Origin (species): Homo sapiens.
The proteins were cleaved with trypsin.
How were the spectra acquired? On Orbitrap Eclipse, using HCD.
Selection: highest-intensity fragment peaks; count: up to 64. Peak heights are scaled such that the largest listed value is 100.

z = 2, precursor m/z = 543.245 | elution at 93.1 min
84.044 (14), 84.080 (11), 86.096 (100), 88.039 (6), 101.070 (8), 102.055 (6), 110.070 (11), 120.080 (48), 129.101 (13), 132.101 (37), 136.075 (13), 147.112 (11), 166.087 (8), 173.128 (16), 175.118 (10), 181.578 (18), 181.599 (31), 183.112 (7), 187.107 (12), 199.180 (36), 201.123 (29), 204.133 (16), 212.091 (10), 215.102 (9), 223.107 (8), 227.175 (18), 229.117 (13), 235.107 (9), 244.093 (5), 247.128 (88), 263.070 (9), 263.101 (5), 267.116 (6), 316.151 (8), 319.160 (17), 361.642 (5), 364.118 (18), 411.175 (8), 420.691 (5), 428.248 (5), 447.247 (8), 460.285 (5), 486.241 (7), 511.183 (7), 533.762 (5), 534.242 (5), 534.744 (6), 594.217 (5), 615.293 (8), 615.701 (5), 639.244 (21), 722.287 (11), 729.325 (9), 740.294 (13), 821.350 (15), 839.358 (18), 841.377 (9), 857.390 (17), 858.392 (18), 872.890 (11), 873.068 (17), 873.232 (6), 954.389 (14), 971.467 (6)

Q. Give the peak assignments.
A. y1 +L 132.101 | y2 +D 247.128 | y4 +TV 447.247 | b3 +TDM[+15.9949] 364.118 | b4 +F 511.183 | b5 +Q 639.244 | b6 +T 740.294 | b7 +V 839.358 | b8 +D 954.389 | y2-18 229.117 | b6-18 722.287 | b7-18 821.350 | prec-18(2+) 534.242 | int(TV-28) 173.128 | int(TV-18) 183.112 | int(VD-28) 187.107 | int(TV) 201.123 | int(VD) 215.102 | int(DM[+15.9949]) 263.070 | int(TVD) 316.151 | Imm-Q-17 84.044 | Imm-L/I 86.096 | Imm-D 88.039 | Imm-Q 101.070 | Imm-F 120.080 | prec-18(2+) M+1 534.744

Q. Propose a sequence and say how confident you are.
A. TDM[+15.9949]FQTVDL
Confidence in the match: firm, 99%
Not ruled out: -

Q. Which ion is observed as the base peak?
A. m/z: 86.096 | Ion: Imm-L/I | Description: the immonium ion of leucine or isoleucine

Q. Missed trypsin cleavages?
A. None were missed.